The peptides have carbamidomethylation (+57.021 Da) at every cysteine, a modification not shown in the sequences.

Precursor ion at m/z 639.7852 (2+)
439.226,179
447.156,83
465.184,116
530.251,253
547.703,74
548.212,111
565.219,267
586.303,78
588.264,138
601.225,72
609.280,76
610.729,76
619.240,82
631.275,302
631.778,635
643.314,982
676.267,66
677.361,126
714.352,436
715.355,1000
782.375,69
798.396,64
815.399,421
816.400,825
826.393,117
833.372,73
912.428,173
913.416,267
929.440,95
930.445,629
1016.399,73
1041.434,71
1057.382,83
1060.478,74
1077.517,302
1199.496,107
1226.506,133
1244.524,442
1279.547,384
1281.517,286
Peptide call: SDFNTAGFTYR
Conf.: almost certain, 99%
Theoretical neutral mass: 1277.5677 Da; Precursor mass error: -9.2 ppm; Share of listed intensity explained: 27%; Backbone bonds with an ion: 5 of 10; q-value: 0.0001; Protein: Pyruvate decarboxylase (PDIGIT_LOCUS11556, A0A9W4UQC2); Protein positions: 299-309; Species: Periconia digitata; Observed mass: 1277.556 Da; Order not fixed by the main ion series: S1-F3, G7-F8, T9-R11
Assignments: 439.226: y3 | 565.219: b5 | 631.275: parent-NH3^2+ | 643.314: y5 | 714.352: y6 | 815.399: y7 | 929.440: y8

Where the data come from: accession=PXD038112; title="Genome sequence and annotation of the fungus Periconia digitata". Sample species: Periconia digitata. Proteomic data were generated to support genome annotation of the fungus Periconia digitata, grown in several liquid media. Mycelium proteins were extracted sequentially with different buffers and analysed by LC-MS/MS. Sample details: strain: Y3 (CNCM I-4278); material: mycelium. Proteins were subjected to digestion with trypsin. Run on timsTOF Pro.